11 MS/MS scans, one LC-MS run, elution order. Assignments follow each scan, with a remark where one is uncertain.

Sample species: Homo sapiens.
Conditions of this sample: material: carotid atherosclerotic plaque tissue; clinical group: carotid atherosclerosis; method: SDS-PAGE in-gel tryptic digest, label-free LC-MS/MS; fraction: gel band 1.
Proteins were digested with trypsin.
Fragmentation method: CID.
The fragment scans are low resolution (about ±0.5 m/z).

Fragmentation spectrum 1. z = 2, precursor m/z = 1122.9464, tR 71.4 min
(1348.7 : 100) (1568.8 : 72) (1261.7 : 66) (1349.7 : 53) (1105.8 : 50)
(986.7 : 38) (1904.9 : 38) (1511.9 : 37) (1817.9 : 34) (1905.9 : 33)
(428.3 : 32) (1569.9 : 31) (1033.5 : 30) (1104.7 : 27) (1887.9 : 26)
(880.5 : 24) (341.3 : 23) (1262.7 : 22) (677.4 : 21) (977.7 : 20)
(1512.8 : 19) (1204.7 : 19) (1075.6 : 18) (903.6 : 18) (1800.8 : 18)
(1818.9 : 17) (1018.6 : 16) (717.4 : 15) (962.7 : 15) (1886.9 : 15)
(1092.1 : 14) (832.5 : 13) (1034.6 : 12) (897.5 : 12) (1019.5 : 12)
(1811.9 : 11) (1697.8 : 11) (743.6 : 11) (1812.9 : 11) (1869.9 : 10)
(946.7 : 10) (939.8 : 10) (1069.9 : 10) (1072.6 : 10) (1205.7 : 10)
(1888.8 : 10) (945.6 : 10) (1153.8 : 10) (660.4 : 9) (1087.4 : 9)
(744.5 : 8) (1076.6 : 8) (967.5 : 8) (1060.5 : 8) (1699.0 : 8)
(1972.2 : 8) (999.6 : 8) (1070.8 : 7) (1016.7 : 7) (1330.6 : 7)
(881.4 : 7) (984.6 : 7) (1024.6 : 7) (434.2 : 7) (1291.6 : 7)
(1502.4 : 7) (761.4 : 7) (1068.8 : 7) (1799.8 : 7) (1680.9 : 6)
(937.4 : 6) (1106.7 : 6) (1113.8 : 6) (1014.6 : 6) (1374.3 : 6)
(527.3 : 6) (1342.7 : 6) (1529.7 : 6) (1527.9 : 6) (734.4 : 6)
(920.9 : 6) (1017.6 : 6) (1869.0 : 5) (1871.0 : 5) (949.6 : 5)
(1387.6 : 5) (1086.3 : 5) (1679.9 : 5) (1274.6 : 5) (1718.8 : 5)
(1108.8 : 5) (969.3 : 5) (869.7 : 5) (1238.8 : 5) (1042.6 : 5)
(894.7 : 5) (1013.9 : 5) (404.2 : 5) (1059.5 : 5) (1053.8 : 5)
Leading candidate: C(+57.02)IC(+57.02)NEGYSGED(+57.02)C(+57.02)SEVSPPK
Conf.: 0.50
Other contenders: C(+57.02)IC(+57.02)NEGYSGE(+57.02)DC(+57.02)SEVSPPK (0.25)
These differ only in where the modification sits.
Fragment matches (top candidate): y(3) (341.3), y(4) (428.3), y(5) (527.3), y(7) (743.6), y(8) (903.6), y(9) (1075.6), y(10) (1204.7), y(11) (1261.7), y(12) (1348.7), y(13) (1511.9), y(14) (1568.8), y(15) (1697.8), y(16) (1811.9), y(17)++ (986.7), b(3) (434.2), b(5) (677.4), b(6) (734.4), b(7) (897.5), b(8) (984.6), b(11) (1342.7), b(14) (1718.8), b(15) (1817.9), b(16) (1904.9), y(12)-H2O (1330.6), y(15)-H2O (1679.9), y(15)-NH3 (1680.9), y(17)-H2O++ (977.7), b(5)-NH3 (660.4), b(6)-NH3 (717.4), b(7)-NH3 (880.5), b(8)-NH3 (967.5), b(9)-NH3 (1024.6), b(15)-H2O (1799.8), b(15)-NH3 (1800.8), b(16)-H2O (1886.9), b(16)-NH3 (1887.9), a(7) (869.7), b(7)-NH3 isotope (881.4), y(9) isotope (1076.6), y(10) isotope (1205.7), y(11) isotope (1262.7), y(12) isotope (1349.7), y(13) isotope (1512.8), y(14) isotope (1569.9), y(15) isotope (1699.0), y(16) isotope (1812.9), b(15) isotope (1818.9), b(16)-NH3 isotope (1888.8), b(16) isotope (1905.9)

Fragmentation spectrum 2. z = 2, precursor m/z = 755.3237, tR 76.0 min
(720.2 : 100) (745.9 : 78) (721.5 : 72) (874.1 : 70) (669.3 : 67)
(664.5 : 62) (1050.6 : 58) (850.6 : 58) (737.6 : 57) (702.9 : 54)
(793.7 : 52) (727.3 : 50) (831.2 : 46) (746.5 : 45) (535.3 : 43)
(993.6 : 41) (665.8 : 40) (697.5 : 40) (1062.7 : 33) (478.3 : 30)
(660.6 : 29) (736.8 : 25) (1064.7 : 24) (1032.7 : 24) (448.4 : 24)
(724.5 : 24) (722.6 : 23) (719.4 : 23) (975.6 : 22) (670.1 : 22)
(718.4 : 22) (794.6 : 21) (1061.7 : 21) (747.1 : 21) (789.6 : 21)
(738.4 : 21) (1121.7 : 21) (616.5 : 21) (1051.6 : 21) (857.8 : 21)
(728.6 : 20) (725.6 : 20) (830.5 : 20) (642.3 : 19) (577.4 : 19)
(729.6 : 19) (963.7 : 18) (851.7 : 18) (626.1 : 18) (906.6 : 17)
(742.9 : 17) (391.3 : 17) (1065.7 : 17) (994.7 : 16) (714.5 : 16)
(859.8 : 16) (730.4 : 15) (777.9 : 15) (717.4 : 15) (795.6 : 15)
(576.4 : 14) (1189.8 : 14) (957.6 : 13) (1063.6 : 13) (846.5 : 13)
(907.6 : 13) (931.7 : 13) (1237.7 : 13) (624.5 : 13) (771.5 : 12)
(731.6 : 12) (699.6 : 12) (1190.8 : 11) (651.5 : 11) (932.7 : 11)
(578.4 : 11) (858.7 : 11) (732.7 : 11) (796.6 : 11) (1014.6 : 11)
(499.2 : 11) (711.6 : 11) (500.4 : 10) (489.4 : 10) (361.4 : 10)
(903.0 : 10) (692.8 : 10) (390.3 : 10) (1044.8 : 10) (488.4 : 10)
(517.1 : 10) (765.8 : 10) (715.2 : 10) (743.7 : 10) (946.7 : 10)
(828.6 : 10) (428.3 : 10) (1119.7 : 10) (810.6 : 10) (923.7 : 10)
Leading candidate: DGSE(+57.02)ASLEWSSER
Conf.: 0.50
Other contenders: DGSEASLEWSSE(+57.02)R (0.15)
These differ only in where the modification sits.
Fragment matches (top candidate): y(3) (391.3), y(4) (478.3), y(5) (664.5), y(6) (793.7), y(7) (906.6), y(8) (993.6), y(9) (1064.7), y(10)++ (626.1), y(11)++ (669.3), b(7) (717.4), b(8) (846.5), b(9) (1032.7), b(10) (1119.7), b(4)-H2O (428.3), b(8)-H2O (828.6), b(9)-H2O (1014.6), a(5) (489.4), precursor-H2O++ (746.5), y(6) isotope (794.6), y(7) isotope (907.6), y(8) isotope (994.7), y(9) isotope (1065.7)

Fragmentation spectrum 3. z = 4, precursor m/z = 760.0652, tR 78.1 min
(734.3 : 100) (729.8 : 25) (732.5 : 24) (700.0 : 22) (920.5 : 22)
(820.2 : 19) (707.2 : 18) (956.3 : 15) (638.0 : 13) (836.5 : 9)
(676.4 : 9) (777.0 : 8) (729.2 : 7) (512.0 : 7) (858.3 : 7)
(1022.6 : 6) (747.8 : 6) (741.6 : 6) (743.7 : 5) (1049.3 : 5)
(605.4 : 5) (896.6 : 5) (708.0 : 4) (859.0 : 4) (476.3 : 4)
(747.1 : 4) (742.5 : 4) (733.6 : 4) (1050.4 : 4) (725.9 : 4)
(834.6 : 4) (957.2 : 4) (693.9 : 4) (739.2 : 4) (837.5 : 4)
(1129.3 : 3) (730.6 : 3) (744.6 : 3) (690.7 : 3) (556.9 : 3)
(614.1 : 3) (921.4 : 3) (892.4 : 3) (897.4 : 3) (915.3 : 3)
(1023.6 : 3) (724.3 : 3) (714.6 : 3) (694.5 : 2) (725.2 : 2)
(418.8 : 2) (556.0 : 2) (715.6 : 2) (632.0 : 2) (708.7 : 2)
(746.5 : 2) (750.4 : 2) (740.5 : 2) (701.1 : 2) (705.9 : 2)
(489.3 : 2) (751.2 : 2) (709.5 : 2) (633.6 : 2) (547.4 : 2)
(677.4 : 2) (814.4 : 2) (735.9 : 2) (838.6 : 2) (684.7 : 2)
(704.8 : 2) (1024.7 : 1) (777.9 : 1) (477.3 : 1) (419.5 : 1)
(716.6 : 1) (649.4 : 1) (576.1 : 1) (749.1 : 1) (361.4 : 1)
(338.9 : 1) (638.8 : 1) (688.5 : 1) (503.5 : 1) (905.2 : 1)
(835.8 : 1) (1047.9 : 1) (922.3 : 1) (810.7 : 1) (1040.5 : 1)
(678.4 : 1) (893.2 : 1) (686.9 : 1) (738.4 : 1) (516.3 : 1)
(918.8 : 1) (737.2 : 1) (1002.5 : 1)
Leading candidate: (+57.02)-GRLNMQTGATEDDYYDGAWC(+57.02)AEDDAR
Conf.: 0.15
Other contenders: GRLNMQTGATEDDYYD(+57.02)GAWC(+57.02)AEDDAR (0.10)
These differ only in where the modification sits.
Fragment matches (top candidate): y(4) (476.3), y(5) (605.4), y(6) (676.4), y(7) (836.5), y(8) (1022.6), y(4) isotope (477.3), y(6) isotope (677.4), y(7) isotope (837.5), y(8) isotope (1023.6)

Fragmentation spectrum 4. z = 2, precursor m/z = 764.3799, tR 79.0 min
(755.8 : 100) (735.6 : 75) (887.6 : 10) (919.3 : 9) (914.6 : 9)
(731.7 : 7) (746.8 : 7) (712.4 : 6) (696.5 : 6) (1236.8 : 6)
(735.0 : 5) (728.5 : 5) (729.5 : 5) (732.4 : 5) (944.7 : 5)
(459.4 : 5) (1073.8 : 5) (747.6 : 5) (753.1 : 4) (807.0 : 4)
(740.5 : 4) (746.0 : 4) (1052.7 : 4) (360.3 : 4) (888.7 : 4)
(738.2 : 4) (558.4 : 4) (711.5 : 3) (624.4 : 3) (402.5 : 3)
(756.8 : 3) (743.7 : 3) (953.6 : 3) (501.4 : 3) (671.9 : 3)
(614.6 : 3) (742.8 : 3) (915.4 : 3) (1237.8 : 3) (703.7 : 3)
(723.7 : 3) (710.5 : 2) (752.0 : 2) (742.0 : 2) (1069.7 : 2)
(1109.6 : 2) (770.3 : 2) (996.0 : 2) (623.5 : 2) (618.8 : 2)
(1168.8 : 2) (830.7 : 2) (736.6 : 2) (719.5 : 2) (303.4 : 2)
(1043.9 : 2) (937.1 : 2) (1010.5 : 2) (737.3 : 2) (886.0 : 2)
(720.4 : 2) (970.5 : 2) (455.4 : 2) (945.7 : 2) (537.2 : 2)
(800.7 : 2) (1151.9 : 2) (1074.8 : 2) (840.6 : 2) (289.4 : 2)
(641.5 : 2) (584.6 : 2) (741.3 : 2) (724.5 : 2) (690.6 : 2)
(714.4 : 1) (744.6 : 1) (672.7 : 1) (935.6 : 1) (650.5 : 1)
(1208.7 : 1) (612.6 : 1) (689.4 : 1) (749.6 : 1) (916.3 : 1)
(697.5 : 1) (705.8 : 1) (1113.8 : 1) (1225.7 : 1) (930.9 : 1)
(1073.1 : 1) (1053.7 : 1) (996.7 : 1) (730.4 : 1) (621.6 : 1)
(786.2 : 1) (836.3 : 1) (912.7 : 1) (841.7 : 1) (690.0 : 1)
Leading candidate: unassigned

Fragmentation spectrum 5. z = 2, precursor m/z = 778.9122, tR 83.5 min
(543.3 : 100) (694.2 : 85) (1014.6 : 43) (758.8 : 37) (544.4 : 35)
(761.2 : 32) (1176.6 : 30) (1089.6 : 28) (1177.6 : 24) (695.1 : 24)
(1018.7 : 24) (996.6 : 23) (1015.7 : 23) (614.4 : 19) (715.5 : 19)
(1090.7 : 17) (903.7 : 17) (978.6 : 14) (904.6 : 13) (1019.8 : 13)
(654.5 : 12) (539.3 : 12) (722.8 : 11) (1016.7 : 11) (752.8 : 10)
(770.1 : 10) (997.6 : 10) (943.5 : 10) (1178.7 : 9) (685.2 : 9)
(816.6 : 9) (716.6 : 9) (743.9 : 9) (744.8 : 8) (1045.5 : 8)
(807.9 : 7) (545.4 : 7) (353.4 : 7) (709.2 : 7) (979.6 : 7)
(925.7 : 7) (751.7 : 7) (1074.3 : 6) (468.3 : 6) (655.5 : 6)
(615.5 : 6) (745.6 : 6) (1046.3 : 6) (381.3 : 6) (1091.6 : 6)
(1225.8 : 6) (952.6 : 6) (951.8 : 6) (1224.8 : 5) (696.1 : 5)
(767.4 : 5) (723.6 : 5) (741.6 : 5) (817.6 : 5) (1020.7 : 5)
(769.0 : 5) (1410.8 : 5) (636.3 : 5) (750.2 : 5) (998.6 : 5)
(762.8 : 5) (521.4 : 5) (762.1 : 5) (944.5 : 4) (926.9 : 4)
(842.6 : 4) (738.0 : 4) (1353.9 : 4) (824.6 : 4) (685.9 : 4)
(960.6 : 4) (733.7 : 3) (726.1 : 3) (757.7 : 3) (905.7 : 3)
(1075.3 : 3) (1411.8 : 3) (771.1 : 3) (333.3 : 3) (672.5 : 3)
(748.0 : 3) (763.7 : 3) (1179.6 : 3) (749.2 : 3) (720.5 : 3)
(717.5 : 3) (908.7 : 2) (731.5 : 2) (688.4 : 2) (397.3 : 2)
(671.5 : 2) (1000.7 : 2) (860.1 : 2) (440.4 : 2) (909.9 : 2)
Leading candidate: LGPISADSTTAPLE(+57.02)K
Conf.: 0.75
Fragment matches: y(2) (333.3), y(4) (543.3), y(5) (614.4), y(6) (715.5), y(7) (816.6), y(8) (903.7), y(9) (1018.7), y(10) (1089.6), y(11) (1176.6), y(13)++ (694.2), y(14)++ (722.8), b(4) (381.3), b(5) (468.3), b(6) (539.3), b(7) (654.5), b(9) (842.6), b(10) (943.5), b(11) (1014.6), b(13) (1224.8), b(14) (1410.8), y(13)-H2O++ (685.2), b(6)-H2O (521.4), b(11)-H2O (996.6), a(4) (353.4), a(5) (440.4), precursor-H2O++ (770.1), y(4) isotope (544.4), y(5) isotope (615.5), b(7) isotope (655.5), y(6) isotope (716.6), y(7) isotope (817.6), b(10) isotope (944.5), b(11)-H2O isotope (997.6), b(11) isotope (1015.7), y(9) isotope (1019.8), y(10) isotope (1090.7), y(11) isotope (1177.6), b(14) isotope (1411.8)

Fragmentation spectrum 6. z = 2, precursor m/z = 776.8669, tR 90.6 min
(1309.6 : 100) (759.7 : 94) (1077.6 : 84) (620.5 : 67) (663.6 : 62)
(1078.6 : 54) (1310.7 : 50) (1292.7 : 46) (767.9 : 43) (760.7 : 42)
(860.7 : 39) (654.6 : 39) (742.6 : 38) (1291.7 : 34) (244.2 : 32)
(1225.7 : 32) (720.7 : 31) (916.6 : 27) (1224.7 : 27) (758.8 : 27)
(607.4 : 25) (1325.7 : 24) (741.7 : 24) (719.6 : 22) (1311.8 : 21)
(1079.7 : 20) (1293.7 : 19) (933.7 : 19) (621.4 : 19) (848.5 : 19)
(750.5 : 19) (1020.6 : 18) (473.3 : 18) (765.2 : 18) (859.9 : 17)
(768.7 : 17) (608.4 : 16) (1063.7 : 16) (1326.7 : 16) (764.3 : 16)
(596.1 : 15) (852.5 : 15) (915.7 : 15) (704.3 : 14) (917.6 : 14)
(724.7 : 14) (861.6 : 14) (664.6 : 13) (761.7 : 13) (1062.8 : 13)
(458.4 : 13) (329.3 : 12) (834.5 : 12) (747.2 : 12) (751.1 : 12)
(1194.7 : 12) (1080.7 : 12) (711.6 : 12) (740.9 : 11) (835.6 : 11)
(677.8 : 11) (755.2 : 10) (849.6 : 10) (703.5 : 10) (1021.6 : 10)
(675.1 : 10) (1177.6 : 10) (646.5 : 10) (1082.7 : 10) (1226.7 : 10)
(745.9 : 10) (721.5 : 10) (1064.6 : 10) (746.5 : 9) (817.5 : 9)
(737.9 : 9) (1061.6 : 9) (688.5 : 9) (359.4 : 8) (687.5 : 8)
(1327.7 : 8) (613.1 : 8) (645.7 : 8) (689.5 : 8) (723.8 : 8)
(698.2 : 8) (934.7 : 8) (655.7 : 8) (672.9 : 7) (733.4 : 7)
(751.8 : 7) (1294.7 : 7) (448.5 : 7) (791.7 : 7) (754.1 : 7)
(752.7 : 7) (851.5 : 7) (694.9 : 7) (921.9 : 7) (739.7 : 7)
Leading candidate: LNTFGD(+57.02)EVFNDPK
Conf.: 0.75
Fragment matches: y(2) (244.2), y(3) (359.4), y(4) (473.3), y(5) (620.5), y(6) (719.6), y(7) (848.5), y(8) (1020.6), y(9) (1077.6), y(10) (1224.7), y(10)++ (613.1), y(11) (1325.7), y(11)++ (663.6), y(12)++ (720.7), b(3) (329.3), b(7) (834.5), b(8) (933.7), b(10) (1194.7), b(11) (1309.6), b(4)-H2O (458.4), b(10)-NH3 (1177.6), b(11)-H2O (1291.7), b(11)-NH3 (1292.7), a(4) (448.5), precursor-H2O++ (767.9), y(5) isotope (621.4), y(7) isotope (849.6), b(8) isotope (934.7), y(8) isotope (1021.6), y(9) isotope (1078.6), b(11)-NH3 isotope (1293.7), b(11) isotope (1310.7), y(11) isotope (1326.7)

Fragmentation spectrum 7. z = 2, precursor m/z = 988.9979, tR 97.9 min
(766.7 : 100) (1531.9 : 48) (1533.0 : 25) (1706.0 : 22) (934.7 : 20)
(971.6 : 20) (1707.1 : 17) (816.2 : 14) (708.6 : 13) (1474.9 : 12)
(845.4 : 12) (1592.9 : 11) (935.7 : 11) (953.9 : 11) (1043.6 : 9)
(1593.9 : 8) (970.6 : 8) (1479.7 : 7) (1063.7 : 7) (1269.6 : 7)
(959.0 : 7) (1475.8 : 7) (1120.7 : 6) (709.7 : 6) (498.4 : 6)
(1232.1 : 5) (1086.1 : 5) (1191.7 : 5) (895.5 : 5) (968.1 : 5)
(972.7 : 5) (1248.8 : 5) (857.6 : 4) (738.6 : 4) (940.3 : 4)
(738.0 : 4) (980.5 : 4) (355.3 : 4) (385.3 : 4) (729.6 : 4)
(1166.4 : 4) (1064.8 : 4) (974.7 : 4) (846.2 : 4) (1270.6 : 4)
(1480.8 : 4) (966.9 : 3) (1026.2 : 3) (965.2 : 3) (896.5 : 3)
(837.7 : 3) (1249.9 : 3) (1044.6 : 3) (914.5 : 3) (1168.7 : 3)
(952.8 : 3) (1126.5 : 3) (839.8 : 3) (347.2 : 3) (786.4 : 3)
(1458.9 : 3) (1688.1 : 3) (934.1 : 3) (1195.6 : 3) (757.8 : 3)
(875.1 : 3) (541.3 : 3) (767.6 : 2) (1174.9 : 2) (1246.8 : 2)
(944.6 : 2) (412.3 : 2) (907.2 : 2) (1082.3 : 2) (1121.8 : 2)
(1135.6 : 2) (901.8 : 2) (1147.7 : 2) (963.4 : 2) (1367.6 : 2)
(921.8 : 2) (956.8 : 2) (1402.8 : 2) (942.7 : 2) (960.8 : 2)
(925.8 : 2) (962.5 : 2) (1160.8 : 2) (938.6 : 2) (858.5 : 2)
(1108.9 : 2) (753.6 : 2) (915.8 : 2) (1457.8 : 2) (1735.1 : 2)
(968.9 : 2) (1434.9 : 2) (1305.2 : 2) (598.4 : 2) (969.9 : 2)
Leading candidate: GEC(+57.02)VPGE(+57.02)QEPEPILIPR
Conf.: 0.65
Other contenders: GEC(+57.02)VPGEQE(+57.02)PEPILIPR (0.10)
These differ only in where the modification sits.
Fragment matches (top candidate): y(3) (385.3), y(4) (498.4), y(6) (708.6), y(7) (837.7), y(8) (934.7), y(9) (1063.7), y(10) (1191.7), y(13) (1531.9), y(13)++ (766.7), y(14)++ (816.2), b(3) (347.2), b(7) (786.4), b(8) (914.5), b(9) (1043.6), b(11) (1269.6), b(13) (1479.7), b(14) (1592.9), b(15) (1706.0), y(6) isotope (709.7), y(8) isotope (935.7), b(9) isotope (1044.6), y(9) isotope (1064.8), b(11) isotope (1270.6), b(13) isotope (1480.8), y(13) isotope (1533.0), b(14) isotope (1593.9), b(15) isotope (1707.1)

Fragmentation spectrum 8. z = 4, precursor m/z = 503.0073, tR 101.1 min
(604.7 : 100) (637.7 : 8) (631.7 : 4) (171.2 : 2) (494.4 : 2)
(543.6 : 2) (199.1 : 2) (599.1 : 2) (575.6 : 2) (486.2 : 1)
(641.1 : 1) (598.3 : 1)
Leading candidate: VVSSDHEAVN(+0.98)GILHFIDR
Conf.: 0.40
Fragment matches: y(9)++ (543.6), y(16)+++ (604.7), y(17)+++ (637.7), b(2) (199.1), a(2) (171.2)

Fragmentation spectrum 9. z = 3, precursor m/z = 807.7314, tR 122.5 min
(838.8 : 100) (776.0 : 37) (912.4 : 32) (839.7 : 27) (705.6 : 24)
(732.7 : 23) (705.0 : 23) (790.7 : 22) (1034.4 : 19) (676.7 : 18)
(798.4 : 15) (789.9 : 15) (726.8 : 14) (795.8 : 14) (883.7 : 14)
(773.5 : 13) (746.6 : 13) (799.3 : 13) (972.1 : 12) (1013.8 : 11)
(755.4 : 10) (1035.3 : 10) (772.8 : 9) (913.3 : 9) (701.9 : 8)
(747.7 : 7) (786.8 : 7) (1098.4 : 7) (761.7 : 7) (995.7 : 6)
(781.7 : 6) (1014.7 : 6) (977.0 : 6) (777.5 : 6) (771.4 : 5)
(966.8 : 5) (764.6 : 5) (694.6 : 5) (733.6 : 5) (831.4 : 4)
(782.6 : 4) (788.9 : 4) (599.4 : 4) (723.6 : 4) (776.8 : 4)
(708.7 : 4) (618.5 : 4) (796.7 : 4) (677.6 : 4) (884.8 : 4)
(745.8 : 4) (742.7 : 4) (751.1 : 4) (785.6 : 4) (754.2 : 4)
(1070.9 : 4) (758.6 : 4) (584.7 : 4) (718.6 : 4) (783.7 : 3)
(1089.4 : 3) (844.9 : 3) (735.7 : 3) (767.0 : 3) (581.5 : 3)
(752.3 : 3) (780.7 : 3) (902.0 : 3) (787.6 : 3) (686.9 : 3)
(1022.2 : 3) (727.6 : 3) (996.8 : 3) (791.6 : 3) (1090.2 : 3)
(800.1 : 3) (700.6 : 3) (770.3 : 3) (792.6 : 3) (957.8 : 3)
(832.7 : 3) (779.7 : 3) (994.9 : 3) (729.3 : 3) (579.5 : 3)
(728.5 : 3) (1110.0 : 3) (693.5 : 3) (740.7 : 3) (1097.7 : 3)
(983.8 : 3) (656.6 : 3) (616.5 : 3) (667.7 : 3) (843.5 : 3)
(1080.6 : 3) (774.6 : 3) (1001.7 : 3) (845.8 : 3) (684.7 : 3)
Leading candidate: no confident match

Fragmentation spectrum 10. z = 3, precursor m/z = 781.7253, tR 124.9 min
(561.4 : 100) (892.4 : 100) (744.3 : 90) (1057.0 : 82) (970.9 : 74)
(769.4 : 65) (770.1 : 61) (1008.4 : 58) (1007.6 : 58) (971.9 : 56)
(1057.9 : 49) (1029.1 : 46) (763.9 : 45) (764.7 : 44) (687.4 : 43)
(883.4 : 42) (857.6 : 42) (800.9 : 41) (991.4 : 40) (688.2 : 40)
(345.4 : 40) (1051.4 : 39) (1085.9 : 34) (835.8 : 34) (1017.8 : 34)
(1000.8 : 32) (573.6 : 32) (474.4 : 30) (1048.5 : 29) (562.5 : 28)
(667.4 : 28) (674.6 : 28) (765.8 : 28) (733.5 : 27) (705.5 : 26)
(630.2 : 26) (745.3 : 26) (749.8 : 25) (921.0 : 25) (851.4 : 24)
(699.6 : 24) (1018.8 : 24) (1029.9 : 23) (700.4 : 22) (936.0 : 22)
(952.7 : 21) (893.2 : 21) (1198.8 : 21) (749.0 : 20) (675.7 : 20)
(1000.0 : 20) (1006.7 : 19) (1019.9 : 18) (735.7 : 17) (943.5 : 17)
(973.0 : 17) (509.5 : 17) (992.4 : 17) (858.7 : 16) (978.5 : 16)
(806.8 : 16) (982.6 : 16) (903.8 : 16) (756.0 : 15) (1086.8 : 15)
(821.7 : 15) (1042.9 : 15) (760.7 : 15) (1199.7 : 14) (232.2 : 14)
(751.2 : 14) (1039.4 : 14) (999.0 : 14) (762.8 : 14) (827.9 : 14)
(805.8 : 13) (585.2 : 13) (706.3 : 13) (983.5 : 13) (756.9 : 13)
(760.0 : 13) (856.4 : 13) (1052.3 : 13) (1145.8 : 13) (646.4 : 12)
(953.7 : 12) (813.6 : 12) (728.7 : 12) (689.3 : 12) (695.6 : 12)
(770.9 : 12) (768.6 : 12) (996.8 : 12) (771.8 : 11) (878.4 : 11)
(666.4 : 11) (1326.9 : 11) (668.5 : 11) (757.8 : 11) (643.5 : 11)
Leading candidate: not identified

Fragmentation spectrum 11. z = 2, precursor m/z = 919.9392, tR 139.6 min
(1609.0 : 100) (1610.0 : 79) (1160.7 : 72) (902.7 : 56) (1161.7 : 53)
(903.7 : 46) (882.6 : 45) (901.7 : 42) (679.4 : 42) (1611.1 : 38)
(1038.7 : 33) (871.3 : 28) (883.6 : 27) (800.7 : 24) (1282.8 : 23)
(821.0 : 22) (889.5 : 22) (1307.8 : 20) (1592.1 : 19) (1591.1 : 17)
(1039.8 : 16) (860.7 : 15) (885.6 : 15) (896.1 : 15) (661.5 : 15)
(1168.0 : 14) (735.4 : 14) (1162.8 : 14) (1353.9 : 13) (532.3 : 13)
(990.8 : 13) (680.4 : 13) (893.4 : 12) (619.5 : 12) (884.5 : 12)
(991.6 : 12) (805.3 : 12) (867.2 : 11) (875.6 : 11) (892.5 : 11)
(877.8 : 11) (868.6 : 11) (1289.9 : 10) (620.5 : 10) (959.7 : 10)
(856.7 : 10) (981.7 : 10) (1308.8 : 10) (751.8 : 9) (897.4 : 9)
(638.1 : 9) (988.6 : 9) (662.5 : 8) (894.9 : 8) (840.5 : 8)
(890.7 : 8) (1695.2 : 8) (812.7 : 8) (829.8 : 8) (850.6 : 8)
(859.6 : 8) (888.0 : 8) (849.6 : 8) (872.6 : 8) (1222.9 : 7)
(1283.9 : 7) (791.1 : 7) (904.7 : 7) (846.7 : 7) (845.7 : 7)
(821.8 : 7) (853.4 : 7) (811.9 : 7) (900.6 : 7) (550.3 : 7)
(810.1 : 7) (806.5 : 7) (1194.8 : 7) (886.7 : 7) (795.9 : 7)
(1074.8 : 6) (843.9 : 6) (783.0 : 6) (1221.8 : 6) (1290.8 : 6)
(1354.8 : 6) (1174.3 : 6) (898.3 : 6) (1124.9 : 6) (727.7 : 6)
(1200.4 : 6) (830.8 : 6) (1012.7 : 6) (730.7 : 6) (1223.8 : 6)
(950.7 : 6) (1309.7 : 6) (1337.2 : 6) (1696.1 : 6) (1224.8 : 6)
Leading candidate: GFEESEPLTGFLTTVPD
Conf.: 0.60
Fragment matches: y(8) (849.6), y(9) (950.7), y(11) (1160.7), y(12) (1289.9), b(5) (550.3), b(6) (679.4), b(8) (889.5), b(11) (1194.8), b(12) (1307.8), b(15) (1609.0), b(5)-H2O or y(5) (532.3), b(6) isotope (680.4), y(11) isotope (1161.7), y(12) isotope (1290.8), b(12) isotope (1308.8), b(15) isotope (1610.0)